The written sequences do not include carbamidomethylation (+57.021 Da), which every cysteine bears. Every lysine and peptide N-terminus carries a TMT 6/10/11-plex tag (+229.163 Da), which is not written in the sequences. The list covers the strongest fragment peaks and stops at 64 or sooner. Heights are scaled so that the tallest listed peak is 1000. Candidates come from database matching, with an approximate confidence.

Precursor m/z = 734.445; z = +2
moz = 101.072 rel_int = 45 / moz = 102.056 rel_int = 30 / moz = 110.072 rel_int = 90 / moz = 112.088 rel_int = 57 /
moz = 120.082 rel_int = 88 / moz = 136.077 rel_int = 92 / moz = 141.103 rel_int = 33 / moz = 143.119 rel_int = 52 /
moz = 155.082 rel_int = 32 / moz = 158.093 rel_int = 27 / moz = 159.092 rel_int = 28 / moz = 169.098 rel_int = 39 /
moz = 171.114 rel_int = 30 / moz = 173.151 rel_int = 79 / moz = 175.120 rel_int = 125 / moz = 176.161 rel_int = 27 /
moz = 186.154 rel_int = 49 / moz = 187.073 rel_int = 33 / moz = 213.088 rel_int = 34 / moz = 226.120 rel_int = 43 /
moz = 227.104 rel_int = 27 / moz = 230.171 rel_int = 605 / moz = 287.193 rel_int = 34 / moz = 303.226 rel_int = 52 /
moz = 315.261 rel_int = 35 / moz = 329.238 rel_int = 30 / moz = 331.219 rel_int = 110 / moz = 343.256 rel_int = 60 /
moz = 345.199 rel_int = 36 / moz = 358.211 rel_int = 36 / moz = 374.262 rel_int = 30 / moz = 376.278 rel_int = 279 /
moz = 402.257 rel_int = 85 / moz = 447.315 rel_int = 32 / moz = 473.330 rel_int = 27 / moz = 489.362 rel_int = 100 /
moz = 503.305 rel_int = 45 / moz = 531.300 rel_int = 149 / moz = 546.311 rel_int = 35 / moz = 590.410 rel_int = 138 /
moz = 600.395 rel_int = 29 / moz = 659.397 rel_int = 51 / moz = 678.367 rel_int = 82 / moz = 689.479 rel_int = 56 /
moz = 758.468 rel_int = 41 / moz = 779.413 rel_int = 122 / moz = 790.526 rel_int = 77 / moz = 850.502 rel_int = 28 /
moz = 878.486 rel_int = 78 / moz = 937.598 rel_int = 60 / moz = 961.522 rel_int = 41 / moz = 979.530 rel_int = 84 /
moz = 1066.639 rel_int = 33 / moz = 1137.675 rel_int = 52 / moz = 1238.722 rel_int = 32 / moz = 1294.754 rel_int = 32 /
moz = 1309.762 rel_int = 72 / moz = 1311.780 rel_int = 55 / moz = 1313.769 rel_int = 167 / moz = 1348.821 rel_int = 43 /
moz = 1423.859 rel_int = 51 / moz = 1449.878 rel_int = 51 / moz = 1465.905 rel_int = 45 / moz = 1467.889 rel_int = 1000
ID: TAEFTVTLK (99%)
Mods: only the fixed ones; Intensity explained: 63%; Backbone bonds with an ion: 8 of 8; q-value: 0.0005; Organism: Cupriavidus necator; Residues whose order the peaks leave open: none
Assignments: immonium E = 102.056; immonium F = 120.082; whole tag = 230.171; a1 = 303.226; b1 = 331.219; a2 = 374.262; y1 = 376.278; b2 = 402.257; y2 = 489.362; a3 = 503.305; b3 = 531.300; y3 = 590.410; b4 = 678.367; y4 = 689.479; b5 = 779.413; y5 = 790.526; b6 = 878.486; y6 = 937.598; b7-H2O = 961.522; b7 = 979.530; y7 = 1066.639; y8 = 1137.675; parent = 1467.889

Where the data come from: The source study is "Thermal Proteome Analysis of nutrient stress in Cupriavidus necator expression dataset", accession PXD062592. Sample from Cupriavidus necator H16. Enzymatic digestion was performed using trypsin. Acquired on Q Exactive. Fragment m/z values are singly charged equivalents where a charge could be assigned, and as recorded otherwise.